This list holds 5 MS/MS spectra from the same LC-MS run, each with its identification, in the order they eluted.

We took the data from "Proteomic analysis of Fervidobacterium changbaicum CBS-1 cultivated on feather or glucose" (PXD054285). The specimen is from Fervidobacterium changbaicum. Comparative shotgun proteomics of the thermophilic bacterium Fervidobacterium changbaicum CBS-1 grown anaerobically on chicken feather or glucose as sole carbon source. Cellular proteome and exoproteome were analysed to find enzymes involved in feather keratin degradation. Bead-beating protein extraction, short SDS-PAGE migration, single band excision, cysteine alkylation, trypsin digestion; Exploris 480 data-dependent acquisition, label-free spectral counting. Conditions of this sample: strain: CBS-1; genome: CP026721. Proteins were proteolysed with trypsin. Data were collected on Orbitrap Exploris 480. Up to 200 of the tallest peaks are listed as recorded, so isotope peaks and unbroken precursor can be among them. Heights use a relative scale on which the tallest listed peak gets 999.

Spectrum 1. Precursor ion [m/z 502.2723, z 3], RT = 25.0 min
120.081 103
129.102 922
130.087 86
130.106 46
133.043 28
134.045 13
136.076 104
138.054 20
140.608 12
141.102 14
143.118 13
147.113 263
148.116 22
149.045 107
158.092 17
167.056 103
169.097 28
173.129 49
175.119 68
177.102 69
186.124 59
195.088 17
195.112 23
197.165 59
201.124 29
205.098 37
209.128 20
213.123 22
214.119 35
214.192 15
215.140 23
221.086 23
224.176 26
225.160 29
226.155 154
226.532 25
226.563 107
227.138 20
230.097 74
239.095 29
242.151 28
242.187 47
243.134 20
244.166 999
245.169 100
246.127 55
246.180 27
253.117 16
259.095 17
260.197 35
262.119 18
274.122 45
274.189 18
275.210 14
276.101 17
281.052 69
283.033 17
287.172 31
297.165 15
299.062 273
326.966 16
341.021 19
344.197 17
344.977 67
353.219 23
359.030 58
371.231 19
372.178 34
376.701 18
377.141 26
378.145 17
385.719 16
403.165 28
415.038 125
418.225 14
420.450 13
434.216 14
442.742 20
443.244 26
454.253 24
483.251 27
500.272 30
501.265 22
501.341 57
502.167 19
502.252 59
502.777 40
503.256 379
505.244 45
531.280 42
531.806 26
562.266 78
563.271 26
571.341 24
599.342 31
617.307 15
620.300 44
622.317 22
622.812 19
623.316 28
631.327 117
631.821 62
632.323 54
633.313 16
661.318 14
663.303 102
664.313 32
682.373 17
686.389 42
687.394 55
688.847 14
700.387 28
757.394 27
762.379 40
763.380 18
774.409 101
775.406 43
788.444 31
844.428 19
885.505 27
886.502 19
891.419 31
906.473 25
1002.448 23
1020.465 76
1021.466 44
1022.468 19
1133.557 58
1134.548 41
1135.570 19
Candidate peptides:
* KLEEVTGKGFGDPK 0.99
Explained intensity: 44%
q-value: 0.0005
Explained peaks: 147.113 -> y1+ +K | 244.166 -> y2+ +P | 620.300 -> y6+ | 906.473 -> y9+ +TGK | 688.847 -> y13++ | 242.187 -> b2+ +KL | 371.231 -> b3+ +E | 500.272 -> b4+ +E | 599.342 -> b5+ +V | 700.387 -> b6+ +T | 885.505 -> b8+ +GK | 631.327 -> b12++ | 129.102 -> y1-H2O+ | 130.087 -> y1-NH3+ | 226.155 -> y2-H2O+ | 227.138 -> y2-NH3+ | 623.316 -> y12-H2O++ | 224.176 -> b2-H2O+ | 225.160 -> b2-NH3+ | 353.219 -> b3-H2O+ | 483.251 -> b4-NH3+ | 682.373 -> b6-H2O+ | 622.317 -> b12-H2O++ | 214.192 -> a2+ | 262.119 -> internal GFG | 287.172 -> internal TGK | 372.178 -> internal LEE | 120.081 -> imm(F) | 130.106 -> y1-H2O+ isotope | 148.116 -> y1+ isotope | 245.169 -> y2+ isotope | 886.502 -> b8+ isotope

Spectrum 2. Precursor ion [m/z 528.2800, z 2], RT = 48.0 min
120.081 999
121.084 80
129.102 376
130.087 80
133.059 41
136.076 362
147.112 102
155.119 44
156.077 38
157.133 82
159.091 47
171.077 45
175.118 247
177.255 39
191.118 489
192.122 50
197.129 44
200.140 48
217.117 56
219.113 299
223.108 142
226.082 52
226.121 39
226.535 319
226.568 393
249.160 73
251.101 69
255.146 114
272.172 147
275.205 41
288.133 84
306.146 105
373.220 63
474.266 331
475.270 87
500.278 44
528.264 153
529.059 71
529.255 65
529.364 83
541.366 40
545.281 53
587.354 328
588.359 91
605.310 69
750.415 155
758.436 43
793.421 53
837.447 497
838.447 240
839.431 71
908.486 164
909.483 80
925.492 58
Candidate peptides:
* FASYITTPR 0.99
Explained intensity: 65%
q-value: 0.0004
Explained peaks: 175.118 -> y1+ +R | 272.172 -> y2+ +P | 373.220 -> y3+ +T | 474.266 -> y4+ +T | 587.354 -> y5+ +I | 750.415 -> y6+ +Y | 837.447 -> y7+ +S | 908.486 -> y8+ +A | 219.113 -> b2+ +FA | 306.146 -> b3+ +S | 255.146 -> y2-NH3+ | 288.133 -> b3-H2O+ | 191.118 -> a2+ | 223.108 -> internal SY-CO | 251.101 -> internal SY | 120.081 -> imm(F) | 136.076 -> imm(Y) | 121.084 -> imm(F) isotope | 192.122 -> a2+ isotope | 475.270 -> y4+ isotope | 588.359 -> y5+ isotope | 838.447 -> y7+ isotope | 909.483 -> y8+ isotope

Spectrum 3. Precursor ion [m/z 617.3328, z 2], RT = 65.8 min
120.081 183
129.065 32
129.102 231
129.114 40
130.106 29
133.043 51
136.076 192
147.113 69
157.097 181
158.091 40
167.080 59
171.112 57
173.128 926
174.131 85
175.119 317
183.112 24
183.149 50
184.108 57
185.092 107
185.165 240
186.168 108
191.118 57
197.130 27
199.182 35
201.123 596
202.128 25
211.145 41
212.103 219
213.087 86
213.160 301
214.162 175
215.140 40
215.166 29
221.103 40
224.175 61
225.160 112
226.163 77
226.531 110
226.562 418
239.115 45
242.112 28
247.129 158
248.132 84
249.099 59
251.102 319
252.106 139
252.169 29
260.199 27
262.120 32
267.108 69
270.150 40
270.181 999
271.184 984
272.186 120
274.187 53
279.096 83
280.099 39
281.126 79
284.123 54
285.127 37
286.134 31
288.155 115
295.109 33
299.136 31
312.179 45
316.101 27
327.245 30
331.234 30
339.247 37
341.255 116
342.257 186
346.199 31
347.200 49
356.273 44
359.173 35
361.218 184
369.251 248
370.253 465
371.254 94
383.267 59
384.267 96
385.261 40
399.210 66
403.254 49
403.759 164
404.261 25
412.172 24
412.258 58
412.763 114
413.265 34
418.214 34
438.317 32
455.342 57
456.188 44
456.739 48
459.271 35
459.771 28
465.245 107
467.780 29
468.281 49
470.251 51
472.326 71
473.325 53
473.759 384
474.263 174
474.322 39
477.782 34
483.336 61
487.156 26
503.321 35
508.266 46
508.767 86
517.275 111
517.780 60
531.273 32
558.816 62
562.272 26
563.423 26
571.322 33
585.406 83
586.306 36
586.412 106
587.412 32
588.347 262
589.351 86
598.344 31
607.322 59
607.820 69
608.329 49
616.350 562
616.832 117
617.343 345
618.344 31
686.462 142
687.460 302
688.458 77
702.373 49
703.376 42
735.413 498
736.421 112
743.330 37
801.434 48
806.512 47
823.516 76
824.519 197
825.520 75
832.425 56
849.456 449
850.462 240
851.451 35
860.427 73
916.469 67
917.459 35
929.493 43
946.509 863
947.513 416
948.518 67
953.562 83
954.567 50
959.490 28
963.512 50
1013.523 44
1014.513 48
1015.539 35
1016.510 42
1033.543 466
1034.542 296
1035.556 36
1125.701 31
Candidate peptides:
* SLSPNFNLSVR 0.99
Explained intensity: 40%
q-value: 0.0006
Explained peaks: 175.119 -> y1+ +R | 274.187 -> y2+ +V | 361.218 -> y3+ +S | 588.347 -> y5+ +NL | 735.413 -> y6+ +F | 849.456 -> y7+ +N | 946.509 -> y8+ +P | 473.759 -> y8++ | 1033.543 -> y9+ +S | 517.275 -> y9++ | 201.123 -> b2+ +SL | 288.155 -> b3+ +S | 158.091 -> y1-NH3+ | 571.322 -> y5-NH3+ | 832.425 -> y7-NH3+ | 465.245 -> y8-NH3++ | 1015.539 -> y9-H2O+ | 1016.510 -> y9-NH3+ | 508.266 -> y9-H2O++ | 508.767 -> y9-NH3++ | 183.112 -> b2-H2O+ | 743.330 -> b7-NH3+ | 173.128 -> a2+ | 157.097 -> internal SP-CO | 167.080 -> internal SP-H2O | 184.108 -> internal PN-CO | 185.092 -> internal SP | 212.103 -> internal PN | 262.120 -> internal NF | 281.126 -> internal SPN-H2O | 299.136 -> internal SPN | 359.173 -> internal PNF | 120.081 -> imm(F) | 129.114 -> imm(R) | 174.131 -> a2+ isotope | 202.128 -> b2+ isotope | 474.263 -> y8++ isotope | 517.780 -> y9++ isotope | 589.351 -> y5+ isotope | 736.421 -> y6+ isotope | 850.462 -> y7+ isotope | 947.513 -> y8+ isotope | 948.518 -> y8+ 2nd isotope | 1034.542 -> y9+ isotope

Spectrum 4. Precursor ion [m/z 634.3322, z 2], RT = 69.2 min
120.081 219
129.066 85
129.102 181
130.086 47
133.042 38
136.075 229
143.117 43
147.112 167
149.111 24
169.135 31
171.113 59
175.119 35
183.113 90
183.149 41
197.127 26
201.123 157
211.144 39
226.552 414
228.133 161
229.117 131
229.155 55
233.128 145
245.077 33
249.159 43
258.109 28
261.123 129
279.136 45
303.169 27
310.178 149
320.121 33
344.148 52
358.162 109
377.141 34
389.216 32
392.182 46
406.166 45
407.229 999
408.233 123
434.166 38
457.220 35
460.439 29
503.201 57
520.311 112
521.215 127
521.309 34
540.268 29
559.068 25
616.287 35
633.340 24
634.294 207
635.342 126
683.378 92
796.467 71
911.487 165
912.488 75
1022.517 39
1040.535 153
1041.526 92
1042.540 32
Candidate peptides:
* GAVEDLYIPYK 0.99
Explained intensity: 66%
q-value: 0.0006
Explained peaks: 147.112 -> y1+ +K | 310.178 -> y2+ +Y | 407.229 -> y3+ +P | 520.311 -> y4+ +I | 683.378 -> y5+ +Y | 796.467 -> y6+ +L | 911.487 -> y7+ +D | 1040.535 -> y8+ +E | 129.066 -> b2+ +GA | 228.133 -> b3+ +V | 129.102 -> y1-H2O+ | 130.086 -> y1-NH3+ | 389.216 -> y3-H2O+ | 1022.517 -> y8-H2O+ | 143.117 -> internal AV-CO | 171.113 -> internal AV | 183.149 -> internal IP-CO | 201.123 -> internal VE-CO | 211.144 -> internal IP | 229.117 -> internal VE | 233.128 -> internal PY-CO | 245.077 -> internal ED | 261.123 -> internal PY | 344.148 -> internal VED | 358.162 -> internal EDL | 392.182 -> internal DLY | 136.075 -> imm(Y) | 408.233 -> y3+ isotope | 521.309 -> y4+ isotope | 912.488 -> y7+ isotope

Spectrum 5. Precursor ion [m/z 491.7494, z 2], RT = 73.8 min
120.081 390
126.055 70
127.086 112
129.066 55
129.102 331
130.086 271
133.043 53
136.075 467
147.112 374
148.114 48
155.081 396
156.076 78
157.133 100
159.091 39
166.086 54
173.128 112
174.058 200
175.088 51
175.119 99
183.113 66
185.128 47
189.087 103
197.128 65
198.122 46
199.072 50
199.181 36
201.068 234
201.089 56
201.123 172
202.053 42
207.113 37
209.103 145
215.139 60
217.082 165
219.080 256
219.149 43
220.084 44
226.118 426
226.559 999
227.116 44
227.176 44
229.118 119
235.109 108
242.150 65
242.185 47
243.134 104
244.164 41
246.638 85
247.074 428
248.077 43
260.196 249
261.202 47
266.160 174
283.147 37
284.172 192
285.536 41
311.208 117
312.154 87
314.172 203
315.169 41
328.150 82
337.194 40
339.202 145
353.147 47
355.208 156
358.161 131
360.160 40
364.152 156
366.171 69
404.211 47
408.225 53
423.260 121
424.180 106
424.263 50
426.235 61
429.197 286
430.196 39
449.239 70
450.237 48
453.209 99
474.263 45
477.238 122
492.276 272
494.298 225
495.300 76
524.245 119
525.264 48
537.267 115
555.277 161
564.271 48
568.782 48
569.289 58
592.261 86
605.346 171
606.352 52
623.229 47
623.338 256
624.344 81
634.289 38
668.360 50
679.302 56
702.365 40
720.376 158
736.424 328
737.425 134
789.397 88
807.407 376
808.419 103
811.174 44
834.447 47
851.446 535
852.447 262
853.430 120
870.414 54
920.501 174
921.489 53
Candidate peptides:
* MDLEAYLK 0.99
Explained intensity: 37%
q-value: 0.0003
Explained peaks: 147.112 -> y1+ +K | 260.196 -> y2+ +L | 423.260 -> y3+ +Y | 494.298 -> y4+ +A | 623.338 -> y5+ +E | 736.424 -> y6+ +L | 851.446 -> y7+ +D | 426.235 -> y7++ | 247.074 -> b2+ +MD | 360.160 -> b3+ +L | 129.102 -> y1-H2O+ | 130.086 -> y1-NH3+ | 242.185 -> y2-H2O+ | 219.080 -> a2+ | 314.172 -> internal LEA | 358.161 -> internal DLE | 364.152 -> internal EAY | 429.197 -> internal DLEA | 136.075 -> imm(Y) | 148.114 -> y1+ isotope | 220.084 -> a2+ isotope | 248.077 -> b2+ isotope | 261.202 -> y2+ isotope | 424.263 -> y3+ isotope | 430.196 -> internal DLEA isotope | 495.300 -> y4+ isotope | 624.344 -> y5+ isotope | 737.425 -> y6+ isotope | 852.447 -> y7+ isotope